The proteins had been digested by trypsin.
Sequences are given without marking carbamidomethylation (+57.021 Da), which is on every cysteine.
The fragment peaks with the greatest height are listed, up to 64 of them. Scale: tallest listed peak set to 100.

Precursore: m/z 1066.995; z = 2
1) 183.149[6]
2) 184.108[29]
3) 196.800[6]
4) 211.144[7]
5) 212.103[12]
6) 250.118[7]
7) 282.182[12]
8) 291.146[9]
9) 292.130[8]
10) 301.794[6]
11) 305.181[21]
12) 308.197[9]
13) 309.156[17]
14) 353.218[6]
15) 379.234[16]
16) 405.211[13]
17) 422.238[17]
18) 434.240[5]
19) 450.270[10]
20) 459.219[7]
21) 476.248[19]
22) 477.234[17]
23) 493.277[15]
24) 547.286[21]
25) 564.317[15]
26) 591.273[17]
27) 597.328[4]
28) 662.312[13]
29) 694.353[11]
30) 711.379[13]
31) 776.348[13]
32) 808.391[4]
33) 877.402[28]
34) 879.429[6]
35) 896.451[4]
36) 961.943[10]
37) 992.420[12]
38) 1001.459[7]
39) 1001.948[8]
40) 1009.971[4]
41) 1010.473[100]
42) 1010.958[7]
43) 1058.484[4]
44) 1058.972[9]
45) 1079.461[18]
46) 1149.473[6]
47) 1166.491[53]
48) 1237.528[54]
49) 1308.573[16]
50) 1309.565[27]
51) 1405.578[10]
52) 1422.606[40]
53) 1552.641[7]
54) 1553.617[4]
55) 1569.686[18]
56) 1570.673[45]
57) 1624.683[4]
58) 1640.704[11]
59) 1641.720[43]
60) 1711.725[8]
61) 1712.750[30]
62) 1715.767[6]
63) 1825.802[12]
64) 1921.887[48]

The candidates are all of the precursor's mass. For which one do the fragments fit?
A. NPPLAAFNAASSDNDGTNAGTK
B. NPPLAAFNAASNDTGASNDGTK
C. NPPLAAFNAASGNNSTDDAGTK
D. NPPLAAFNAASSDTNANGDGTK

D, which is NPPLAAFNAASSDTNANGDGTK.

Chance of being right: 99%
Ions assigned: 305.181 [y3 +GTK], 477.234 [y5 +GD], 591.273 [y6 +N], 662.312 [y7 +A], 776.348 [y8 +N], 877.402 [y9 +T], 992.420 [y10 +D], 1079.461 [y11 +S], 1166.491 [y12 +S], 1237.528 [y13 +A], 1308.573 [y14 +A], 1422.606 [y15 +N], 1569.686 [y16 +F], 1640.704 [y17 +A], 1711.725 [y18 +A], 1921.887 [y20 +PL], 1009.971 [y21++ +P], 212.103 [b2 +NP], 309.156 [b3 +P], 422.238 [b4 +L], 493.277 [b5 +A], 564.317 [b6 +A], 711.379 [b7 +F], 896.451 [b9 +NA], 459.219 [y5-H2O], 1149.473 [y12-NH3], 1405.578 [y15-NH3], 1552.641 [y16-NH3], 1001.459 [y21-NH3++], 291.146 [b3-H2O], 292.130 [b3-NH3], 405.211 [b4-NH3], 476.248 [b5-NH3], 547.286 [b6-NH3], 694.353 [b7-NH3], 808.391 [b8-NH3], 879.429 [b9-NH3], 184.108 [a2], 1058.484 [precursor-NH3++], 183.149 [internal PL-CO], 211.144 [internal PL], 282.182 [internal PLA], 308.197 [internal PPL], 353.218 [internal PLAA], 379.234 [internal PPLA], 450.270 [internal PPLAA]